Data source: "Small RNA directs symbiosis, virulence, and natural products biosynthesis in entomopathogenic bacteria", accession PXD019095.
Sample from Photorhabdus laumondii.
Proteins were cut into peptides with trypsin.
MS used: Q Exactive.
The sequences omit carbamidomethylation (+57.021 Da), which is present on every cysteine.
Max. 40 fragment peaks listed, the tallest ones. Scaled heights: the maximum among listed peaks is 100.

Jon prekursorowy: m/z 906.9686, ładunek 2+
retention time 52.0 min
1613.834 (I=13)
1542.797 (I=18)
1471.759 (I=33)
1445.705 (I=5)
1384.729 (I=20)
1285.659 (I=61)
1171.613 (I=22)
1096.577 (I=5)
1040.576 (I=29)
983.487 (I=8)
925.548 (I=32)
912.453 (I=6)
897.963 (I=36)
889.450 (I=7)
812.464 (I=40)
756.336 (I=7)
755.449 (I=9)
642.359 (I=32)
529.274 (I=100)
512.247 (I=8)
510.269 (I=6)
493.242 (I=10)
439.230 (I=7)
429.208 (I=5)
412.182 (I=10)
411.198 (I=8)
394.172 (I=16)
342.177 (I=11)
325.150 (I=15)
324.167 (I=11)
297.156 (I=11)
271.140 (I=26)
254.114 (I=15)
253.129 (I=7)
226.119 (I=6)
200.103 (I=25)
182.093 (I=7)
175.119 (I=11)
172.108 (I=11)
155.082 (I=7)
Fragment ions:
- 175.119: y1
- 529.274: y4
- 642.359: y5
- 755.449: y6
- 812.464: y7
- 925.548: y8
- 1040.576: y9
- 1285.659: y11
- 1384.729: y12
- 1471.759: y13
- 1542.797: y14
- 1613.834: y15
- 200.103: b2
- 271.140: b3
- 342.177: b4
- 429.208: b5
- 512.247: y4-NH3
- 182.093: b2-H2O
- 253.129: b3-H2O
- 254.114: b3-NH3
- 324.167: b4-H2O
- 325.150: b4-NH3
- 411.198: b5-H2O
- 412.182: b5-NH3
- 510.269: b6-H2O
- 756.336: b8-NH3
- 172.108: a2
- 897.963: p-H2O 2+
- 226.119: internal PQ
Interpretation: QAAASVNMDLGLLPQER, probability 99%
Calculated mass: 1811.9200 Da
Share of listed intensity explained: 85%
Backbone bonds with an ion: 12 of 16
Protein match: Fumarate hydratase class II (fumC, Q7N4H8)
Residues: 53-69
Taxon: Photorhabdus laumondii
Stretches of unproven order: Q1-A2, N7-M8, P14-E16